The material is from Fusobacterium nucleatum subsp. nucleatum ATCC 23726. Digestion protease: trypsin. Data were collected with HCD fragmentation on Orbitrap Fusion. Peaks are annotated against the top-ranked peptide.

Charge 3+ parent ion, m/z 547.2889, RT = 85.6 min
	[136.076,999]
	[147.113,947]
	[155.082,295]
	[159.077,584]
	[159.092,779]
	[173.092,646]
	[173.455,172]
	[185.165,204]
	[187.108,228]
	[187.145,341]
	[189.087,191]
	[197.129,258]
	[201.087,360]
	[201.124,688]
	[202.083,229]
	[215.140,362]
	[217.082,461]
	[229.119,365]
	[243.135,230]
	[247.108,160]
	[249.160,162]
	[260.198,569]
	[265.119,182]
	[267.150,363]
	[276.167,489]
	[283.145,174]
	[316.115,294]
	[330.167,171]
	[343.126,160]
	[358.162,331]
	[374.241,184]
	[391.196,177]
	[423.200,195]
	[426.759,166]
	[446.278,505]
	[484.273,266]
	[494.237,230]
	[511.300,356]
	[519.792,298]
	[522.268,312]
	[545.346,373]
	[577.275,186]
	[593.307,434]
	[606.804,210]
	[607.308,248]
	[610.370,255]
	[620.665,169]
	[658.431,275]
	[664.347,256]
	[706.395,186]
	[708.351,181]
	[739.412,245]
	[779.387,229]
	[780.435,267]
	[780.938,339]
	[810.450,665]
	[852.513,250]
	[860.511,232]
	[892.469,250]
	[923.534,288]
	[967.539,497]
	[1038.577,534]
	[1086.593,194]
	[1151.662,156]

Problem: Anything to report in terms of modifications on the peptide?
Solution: Yes, report deamidation on N8.

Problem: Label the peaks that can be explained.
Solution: 147.11 is y(1) +K, 260.20 is y(2) +L, 446.28 is y(3) +W, 545.35 is y(4) +V, 658.43 is y(5) +L, 852.51 is y(7) +GH, 426.76 is y(7)^2, 967.54 is y(8) +N[Deamidated], 484.27 is y(8)^2, 1038.58 is y(9) +A, 519.79 is y(9)^2, 1151.66 is y(10) +L, 159.08 is b(2) +TG, 343.13 is b(4)-NH3, 330.17 is SEL internal, 423.20 is N[Deamidated]GHL internal, 159.09 is imm W

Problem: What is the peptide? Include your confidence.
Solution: TGNSELAN[Deamidated]GHLVWLK (prob. 0.99)

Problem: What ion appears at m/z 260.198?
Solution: Identity of m/z 260.198: y(2) - the last 2 residues (LK), charge 1+.